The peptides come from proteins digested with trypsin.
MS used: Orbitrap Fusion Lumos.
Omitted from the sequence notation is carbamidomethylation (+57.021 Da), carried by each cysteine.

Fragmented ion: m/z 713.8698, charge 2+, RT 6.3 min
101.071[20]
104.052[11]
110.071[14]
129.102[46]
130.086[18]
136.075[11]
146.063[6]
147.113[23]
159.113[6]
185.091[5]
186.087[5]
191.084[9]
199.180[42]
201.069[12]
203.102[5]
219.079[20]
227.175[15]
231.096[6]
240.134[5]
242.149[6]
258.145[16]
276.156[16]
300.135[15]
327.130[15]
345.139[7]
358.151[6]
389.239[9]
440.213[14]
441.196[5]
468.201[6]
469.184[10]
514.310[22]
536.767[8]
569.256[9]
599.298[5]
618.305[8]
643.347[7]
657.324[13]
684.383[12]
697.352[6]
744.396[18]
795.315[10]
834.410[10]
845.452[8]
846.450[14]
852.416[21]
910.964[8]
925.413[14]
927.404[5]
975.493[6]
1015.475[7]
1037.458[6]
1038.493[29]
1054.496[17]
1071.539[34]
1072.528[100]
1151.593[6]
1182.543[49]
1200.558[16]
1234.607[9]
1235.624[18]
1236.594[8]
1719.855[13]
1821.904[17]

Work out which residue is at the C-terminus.
Lysine, K.

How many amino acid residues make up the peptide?
Residues: 12.

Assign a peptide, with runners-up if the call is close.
{"LLQGYHPNDIEK": 0.99}

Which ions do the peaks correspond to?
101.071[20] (Imm-Q)
104.052[11] (n/a)
110.071[14] (Imm-H)
129.102[46] (y1-18)
130.086[18] (y1-17)
136.075[11] (Imm-Y)
146.063[6] (n/a)
147.113[23] (y1)
159.113[6] (n/a)
185.091[5] (n/a)
186.087[5] (n/a)
191.084[9] (n/a)
199.180[42] (a2)
201.069[12] (n/a)
203.102[5] (n/a)
219.079[20] (n/a)
227.175[15] (b2)
231.096[6] (n/a)
240.134[5] (n/a)
242.149[6] (n/a)
258.145[16] (y2-18)
276.156[16] (y2)
300.135[15] (n/a)
327.130[15] (internal-PND)
345.139[7] (n/a)
358.151[6] (internal-GYH)
389.239[9] (y3)
440.213[14] (internal-PNDI)
441.196[5] (n/a)
468.201[6] (n/a)
469.184[10] (n/a)
514.310[22] (n/a)
536.767[8] (n/a)
569.256[9] (internal-PNDIE)
599.298[5] (n/a)
618.305[8] (y5)
643.347[7] (n/a)
657.324[13] (y11^2)
684.383[12] (n/a)
697.352[6] (y6-18)
744.396[18] (n/a)
795.315[10] (n/a)
834.410[10] (y7-18)
845.452[8] (n/a)
846.450[14] (n/a)
852.416[21] (y7)
910.964[8] (n/a)
925.413[14] (n/a)
927.404[5] (n/a)
975.493[6] (n/a)
1015.475[7] (y8)
1037.458[6] (n/a)
1038.493[29] (b9)
1054.496[17] (y9-18)
1071.539[34] (n/a)
1072.528[100] (n/a)
1151.593[6] (b10)
1182.543[49] (y10-18)
1200.558[16] (y10)
1234.607[9] (n/a)
1235.624[18] (n/a)
1236.594[8] (n/a)
1719.855[13] (n/a)
1821.904[17] (n/a)